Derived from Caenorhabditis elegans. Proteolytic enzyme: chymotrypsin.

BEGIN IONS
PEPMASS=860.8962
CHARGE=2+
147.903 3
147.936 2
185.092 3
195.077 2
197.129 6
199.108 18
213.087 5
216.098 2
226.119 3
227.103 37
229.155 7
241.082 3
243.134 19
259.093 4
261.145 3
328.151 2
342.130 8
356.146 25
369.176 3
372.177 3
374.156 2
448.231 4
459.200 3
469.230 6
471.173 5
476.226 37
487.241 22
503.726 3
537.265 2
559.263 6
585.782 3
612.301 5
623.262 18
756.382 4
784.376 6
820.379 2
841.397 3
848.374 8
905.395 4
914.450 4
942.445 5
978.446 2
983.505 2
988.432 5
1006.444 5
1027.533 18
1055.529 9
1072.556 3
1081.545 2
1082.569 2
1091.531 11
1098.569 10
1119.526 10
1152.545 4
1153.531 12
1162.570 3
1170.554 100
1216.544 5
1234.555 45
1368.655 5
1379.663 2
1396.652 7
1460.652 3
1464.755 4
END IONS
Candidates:
- RFGDM(ox)PQGTLDPEEL, probability 99%
Elemental formula: C73H113N19O27S
Mass error: +0.3 ppm
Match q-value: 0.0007
Source protein: Putative transcription elongation factor S-II (T24H10.1, P52652)
Protein's organism: Caenorhabditis elegans
Residues the ladder does not order: R1-D4, P6-Q7, P12-E13, E14-L15
Fragment matches:
b11-CH4SO	1170.554
b11	1234.555
b4	476.226
int PEE	356.146
y4	487.241
y2-H2O	243.134
b5	623.262
a10	1091.531
b10	1119.526
b10-CH4SO	1055.529
b7	848.374
int DPE	342.130
b13-CH4SO	1396.652
b7-CH4SO	784.376
y4-H2O	469.230
b5-CH4SO	559.263
int DPEE	471.173
b9	1006.444
b11-H2O	1216.544
b9-CH4SO	942.445
int PQGTLD	612.301
b9-H2O	988.432
a4	448.231
b8	905.395
b9 2+	503.726
b8-CH4SO	841.397
b4-NH3	459.200
y3-H2O	372.177
b13	1460.652
y2	261.145
a7	820.379
a9	978.446